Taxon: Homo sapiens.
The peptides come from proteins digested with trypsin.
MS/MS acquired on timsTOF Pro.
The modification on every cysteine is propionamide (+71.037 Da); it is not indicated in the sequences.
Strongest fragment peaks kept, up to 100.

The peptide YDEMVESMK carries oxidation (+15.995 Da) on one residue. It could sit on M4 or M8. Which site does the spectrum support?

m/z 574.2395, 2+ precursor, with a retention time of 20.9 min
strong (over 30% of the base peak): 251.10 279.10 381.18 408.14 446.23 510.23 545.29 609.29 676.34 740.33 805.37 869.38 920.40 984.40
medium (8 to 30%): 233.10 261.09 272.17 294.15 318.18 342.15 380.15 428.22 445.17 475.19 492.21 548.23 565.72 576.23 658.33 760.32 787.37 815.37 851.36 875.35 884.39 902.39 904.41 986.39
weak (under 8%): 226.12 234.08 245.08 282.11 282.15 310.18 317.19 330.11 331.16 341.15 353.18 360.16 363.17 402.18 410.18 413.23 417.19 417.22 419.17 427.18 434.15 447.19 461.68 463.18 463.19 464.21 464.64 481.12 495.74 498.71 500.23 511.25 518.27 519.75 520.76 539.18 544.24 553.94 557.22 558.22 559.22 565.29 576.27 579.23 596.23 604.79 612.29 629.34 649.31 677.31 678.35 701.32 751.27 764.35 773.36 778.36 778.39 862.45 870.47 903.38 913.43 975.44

There is a fit between y3 at 381.18, y4 at 510.23 and y5 at 609.29 and M8, and none between y3 at 381.18, y4 at 510.23 and y5 at 609.29 and M4. The site of modification is M8; the peptide is YDEMVESM(+15.99)K.

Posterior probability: 0.99
Assignments:
294.15 y2
381.18 y3
510.23 y4
609.29 y5
740.33 y6
869.38 y7
984.40 y8
279.10 b2
408.14 b3
539.18 b4
363.17 y3-H2O
446.23 y4-CH4SO
492.21 y4-H2O
545.29 y5-CH4SO
676.34 y6-CH4SO
805.37 y7-CH4SO
851.36 y7-H2O
920.40 y8-CH4SO
251.10 a2
380.15 a3
565.72 parent-NH3^2
245.08 int(DE)
447.19 int(MVES)
475.19 int(DEMV)